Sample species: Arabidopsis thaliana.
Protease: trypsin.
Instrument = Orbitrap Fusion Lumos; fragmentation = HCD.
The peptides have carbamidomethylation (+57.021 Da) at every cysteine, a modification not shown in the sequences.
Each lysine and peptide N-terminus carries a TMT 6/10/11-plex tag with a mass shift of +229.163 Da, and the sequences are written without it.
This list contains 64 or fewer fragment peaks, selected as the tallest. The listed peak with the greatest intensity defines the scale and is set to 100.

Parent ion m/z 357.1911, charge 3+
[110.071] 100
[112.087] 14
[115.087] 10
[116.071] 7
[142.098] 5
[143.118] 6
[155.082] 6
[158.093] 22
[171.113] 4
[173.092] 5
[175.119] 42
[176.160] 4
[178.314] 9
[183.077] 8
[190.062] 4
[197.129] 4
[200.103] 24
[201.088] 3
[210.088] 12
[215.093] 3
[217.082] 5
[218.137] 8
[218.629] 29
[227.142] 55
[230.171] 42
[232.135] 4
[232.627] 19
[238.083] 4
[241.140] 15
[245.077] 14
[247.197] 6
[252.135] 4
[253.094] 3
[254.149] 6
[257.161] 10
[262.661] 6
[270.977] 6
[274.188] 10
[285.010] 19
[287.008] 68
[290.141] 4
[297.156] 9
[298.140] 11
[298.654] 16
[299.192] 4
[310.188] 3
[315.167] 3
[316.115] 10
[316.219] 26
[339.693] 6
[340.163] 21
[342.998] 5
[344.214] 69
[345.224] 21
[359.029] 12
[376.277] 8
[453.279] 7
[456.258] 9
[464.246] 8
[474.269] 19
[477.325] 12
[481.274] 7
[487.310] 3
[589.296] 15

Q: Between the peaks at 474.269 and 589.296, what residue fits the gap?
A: Observed difference: 115.027. Matching residue: aspartate (D). Residue mass: 115.027.

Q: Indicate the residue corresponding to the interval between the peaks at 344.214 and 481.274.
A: Subtraction gives 137.060, which matches the residue mass of histidine (H) (137.059).

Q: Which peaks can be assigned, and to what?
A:
110.071  imm(H)
344.214  b1
175.119  y1
230.171  intact tag
316.219  a1
158.093  y1-17
345.224  y3
474.269  y4
232.627  b2-17(2+)
298.654  b3(2+)
589.296  y5
241.140  b2(2+)
245.077  internal-DE
112.087  imm(R-17)
274.188  y2
257.161  y2-17
316.115  internal-DEA
456.258  y4-18
183.077  internal-EA-18
464.246  b2-17
453.279  a2
481.274  b2
143.118  internal-AV-28
217.082  internal-DE-28
173.092  internal-EA-28
290.141  b3-17(2+)
171.113  internal-AV
232.135  b2-18(2+)
201.088  internal-EA
253.094  internal-HD

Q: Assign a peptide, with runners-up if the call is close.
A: NHDEAVR
ID confidence: 0.99

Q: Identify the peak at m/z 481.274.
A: Peak m/z 481.274 -> b2: the first 2 residues (NH), charge 1+.

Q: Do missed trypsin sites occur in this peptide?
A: No missed sites.

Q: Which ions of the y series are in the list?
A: y1, y2, y3, y4 and y5.

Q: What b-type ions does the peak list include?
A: b1, b2 and b3.